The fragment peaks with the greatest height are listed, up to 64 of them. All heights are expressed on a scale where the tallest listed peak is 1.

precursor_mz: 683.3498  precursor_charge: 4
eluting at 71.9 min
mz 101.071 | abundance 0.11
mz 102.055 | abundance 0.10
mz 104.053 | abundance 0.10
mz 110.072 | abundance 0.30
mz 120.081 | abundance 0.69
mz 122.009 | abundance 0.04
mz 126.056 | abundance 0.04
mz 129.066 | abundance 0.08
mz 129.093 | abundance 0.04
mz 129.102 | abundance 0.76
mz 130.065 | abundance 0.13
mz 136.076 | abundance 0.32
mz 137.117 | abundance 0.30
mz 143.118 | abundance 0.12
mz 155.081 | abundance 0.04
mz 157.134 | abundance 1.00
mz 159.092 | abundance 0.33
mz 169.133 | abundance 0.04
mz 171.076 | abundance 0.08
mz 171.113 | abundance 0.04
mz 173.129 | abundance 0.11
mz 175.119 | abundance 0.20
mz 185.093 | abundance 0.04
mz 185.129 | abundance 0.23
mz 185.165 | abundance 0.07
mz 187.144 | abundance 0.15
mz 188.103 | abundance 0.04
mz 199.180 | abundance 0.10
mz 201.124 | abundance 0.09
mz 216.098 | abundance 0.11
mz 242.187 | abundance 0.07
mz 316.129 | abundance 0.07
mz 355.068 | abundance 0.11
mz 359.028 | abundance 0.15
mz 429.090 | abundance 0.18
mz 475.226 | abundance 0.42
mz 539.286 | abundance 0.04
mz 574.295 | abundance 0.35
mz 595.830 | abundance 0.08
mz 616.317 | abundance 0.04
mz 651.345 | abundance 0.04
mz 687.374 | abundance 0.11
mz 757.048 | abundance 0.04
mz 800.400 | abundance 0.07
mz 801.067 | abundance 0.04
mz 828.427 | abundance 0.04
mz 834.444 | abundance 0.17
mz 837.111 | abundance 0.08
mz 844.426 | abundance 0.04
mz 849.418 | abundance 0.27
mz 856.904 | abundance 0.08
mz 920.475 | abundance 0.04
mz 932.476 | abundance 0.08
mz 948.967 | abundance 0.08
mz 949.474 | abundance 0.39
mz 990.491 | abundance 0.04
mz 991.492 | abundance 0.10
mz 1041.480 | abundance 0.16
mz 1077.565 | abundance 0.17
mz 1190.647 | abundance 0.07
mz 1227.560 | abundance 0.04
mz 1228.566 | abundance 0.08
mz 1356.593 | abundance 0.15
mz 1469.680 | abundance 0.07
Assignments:
101.071  imm Q
102.055  imm E
104.053  imm M
120.081  imm F
136.076  imm Y
157.134  a2
159.092  imm W
175.119  y1
185.129  b2
242.187  internal IK
316.129  internal WE
475.226  y4
539.286  y9++
574.295  y5
595.830  y10++
651.345  y11-H2O++
687.374  y6
800.400  y20+++
834.444  y7
849.418  y21+++
948.967  b16++
949.474  y8
991.492  b9
1077.565  y9
1190.647  y10
Peptide candidates:
1) AIFMLRDGSYAWEIKDFLVGQDR - 99%
Mods: none
Formula: C125H188N32O35S
Backbone bonds with an ion: 11 of 22
Protein: LRP chaperone MESD (MESD, Q14696)
Residues: 157-179
Order not shown by the fragments: A1-I2, M4-S9, Y10-E13, G20-D22

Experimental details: The origin of the sample is Homo sapiens. Experimental condition: strain: MCF-7; material: cell lysate; method: SILAC, Q Exactive; silac pair: MCF-7 vs MCF-7 control. The digest was prepared with trypsin. Fragmentation | HCD.